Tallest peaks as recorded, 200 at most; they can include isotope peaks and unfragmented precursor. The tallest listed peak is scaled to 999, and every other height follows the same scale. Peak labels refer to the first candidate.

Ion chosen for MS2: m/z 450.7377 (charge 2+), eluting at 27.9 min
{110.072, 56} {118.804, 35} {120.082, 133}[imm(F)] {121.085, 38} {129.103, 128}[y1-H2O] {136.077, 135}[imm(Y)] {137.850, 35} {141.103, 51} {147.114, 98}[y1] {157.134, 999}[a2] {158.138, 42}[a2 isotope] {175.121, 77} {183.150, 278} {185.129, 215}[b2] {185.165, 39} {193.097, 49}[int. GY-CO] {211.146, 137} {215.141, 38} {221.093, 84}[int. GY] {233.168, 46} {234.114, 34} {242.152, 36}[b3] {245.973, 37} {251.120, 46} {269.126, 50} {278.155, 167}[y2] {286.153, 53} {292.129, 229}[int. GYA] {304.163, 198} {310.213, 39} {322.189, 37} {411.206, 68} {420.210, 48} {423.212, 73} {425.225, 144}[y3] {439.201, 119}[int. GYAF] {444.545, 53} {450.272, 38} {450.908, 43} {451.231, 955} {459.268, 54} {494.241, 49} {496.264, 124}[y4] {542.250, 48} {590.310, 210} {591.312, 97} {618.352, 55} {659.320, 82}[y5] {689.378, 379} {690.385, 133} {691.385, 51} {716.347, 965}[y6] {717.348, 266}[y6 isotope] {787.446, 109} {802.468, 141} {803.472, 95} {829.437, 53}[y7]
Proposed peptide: ALGYAFMK - secure, 99%
Mods: none
Chemical formula: C43H65N9O10S
Explained intensity: 50%
Cleavages seen: 7 of 7
Observed mass: 899.461 Da
Residues whose order the peaks leave open: none

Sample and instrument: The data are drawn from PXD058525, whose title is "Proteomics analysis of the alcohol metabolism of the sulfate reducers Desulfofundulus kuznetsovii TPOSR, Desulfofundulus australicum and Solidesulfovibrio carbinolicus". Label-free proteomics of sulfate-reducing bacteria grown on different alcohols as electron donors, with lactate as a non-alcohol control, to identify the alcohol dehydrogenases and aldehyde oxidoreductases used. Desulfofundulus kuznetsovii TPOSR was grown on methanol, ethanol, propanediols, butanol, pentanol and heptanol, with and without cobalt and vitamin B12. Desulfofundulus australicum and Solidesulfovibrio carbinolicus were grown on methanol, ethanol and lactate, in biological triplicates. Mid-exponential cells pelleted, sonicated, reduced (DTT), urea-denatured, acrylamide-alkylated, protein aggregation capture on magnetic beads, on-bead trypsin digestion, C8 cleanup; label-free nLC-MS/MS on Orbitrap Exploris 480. The sample: material: cells; genotype: wild type; treatment: electron donor: methanol; dose: 20 mM; medium: sulfate basal medium with cobalt and vitamin B12; time: mid-exponential phase. Protein digestion was performed with trypsin. Run on Orbitrap Exploris 480, fragmented with HCD.